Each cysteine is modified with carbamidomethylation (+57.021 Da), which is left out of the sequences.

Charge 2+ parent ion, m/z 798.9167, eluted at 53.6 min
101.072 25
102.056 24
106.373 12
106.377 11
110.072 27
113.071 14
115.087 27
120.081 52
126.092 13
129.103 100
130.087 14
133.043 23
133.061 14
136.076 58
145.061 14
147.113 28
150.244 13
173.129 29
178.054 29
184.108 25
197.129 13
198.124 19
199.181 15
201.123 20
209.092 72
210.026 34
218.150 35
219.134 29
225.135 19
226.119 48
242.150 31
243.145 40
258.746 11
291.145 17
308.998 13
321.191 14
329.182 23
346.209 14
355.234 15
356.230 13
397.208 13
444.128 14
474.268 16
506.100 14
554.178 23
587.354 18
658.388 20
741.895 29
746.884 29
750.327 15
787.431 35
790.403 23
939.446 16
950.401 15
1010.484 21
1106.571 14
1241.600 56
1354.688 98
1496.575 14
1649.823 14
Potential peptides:
- NKLN(-nh3)DLEEALQQAK, probability 70%
Fragment ions: 101.072 is Q immonium, 102.056 is E immonium, 129.103 is y1-H2O, 130.087 is y1-NH3, 147.113 is y1, 201.123 is y2-NH3, 218.150 is y2, 225.135 is b2-H2O, 226.119 is b2-NH3, 243.145 is b2, 329.182 is y3-NH3, 346.209 is y3, 356.230 is b3, 474.268 is y4, 587.354 is y5, 658.388 is y6, 741.895 is y13++, 787.431 is y7, 790.403 is parent-NH3++, 939.446 is b8, 1010.484 is b9, 1241.600 is y11, 1354.688 is y12

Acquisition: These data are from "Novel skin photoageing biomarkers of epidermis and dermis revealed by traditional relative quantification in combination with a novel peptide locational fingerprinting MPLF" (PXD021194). The sample comes from Homo sapiens. Sample conditions: material: skin epidermis. Proteins were digested with trypsin. Precursors were fragmented using HCD; instrument: Q Exactive.